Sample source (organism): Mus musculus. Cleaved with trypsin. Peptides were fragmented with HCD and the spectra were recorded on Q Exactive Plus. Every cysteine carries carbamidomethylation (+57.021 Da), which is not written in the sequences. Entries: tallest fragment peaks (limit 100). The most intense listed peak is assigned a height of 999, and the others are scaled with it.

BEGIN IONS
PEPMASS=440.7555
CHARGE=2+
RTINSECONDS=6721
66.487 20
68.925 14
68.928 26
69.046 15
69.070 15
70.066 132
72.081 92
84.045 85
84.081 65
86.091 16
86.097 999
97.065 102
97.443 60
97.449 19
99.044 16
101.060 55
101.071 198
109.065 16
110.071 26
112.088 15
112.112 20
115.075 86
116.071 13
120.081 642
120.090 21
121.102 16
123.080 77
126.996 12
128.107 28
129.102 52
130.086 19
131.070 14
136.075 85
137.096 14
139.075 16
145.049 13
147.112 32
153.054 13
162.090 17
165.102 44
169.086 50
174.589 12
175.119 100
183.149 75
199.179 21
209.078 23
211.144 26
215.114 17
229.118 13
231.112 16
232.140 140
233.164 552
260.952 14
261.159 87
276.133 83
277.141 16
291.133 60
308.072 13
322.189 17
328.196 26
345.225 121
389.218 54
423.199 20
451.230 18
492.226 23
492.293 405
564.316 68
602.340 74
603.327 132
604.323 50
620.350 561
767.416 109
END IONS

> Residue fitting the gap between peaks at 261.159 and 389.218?
The two peaks differ by 128.059; this matches glutamine (Q), residue mass 128.059.

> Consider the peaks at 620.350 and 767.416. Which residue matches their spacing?
A residue mass of 147.068, that of phenylalanine (F), matches the observed gap of 147.066.

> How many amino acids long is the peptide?
Length: 7 residues.

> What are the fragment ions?
84.045: Imm-Q-NH3; 86.097: Imm-L/I; 101.071: Imm-Q; 112.088: Imm-R-NH3; 120.081: Imm-F; 175.119: y1; 215.114: y2-NH3; 232.140: y2; 233.164: a2; 261.159: b2; 276.133: int(FQ); 328.196: y3-NH3; 345.225: y3; 389.218: b3; 423.199: int(FQF); 492.293: y4; 603.327: y5-NH3; 620.350: y5; 767.416: y6

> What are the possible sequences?
LFQFIGR
Confidence: 0.99

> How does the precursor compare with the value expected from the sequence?
With a calculated m/z of 440.7556, the error comes to -0.3 ppm.

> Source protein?
Vacuolar protein sorting-associated protein 18 homolog (Vps18, Q8R307), residues 228 to 234.

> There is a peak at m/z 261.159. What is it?
m/z 261.159 corresponds to b2, i.e. the first 2 residues (LF), charge 1+.

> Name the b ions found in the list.
b2 and b3.